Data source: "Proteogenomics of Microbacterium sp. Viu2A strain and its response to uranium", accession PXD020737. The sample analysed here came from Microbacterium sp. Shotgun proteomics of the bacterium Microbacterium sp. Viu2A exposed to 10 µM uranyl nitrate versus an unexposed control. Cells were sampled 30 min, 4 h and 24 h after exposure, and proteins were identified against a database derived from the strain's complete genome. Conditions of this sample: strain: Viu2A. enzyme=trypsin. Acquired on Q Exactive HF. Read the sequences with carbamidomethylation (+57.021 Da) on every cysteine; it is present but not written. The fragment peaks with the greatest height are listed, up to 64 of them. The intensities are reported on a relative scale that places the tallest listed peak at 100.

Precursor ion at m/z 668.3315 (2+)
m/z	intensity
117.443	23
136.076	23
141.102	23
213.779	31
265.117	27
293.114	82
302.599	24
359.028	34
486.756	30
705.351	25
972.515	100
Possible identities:
#1 YEAPAVDETRGK - 90%
Mods: none; Molecular formula: C57H90N16O21; Calculated mass: 1334.6466 Da; Precursor mass error: +1.3 ppm; Intensity explained: 68%; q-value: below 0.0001
Peak labels:
imm. Y	136.076
a2	265.117
b2	293.114
y9^2	486.756
y6	705.351
y9	972.515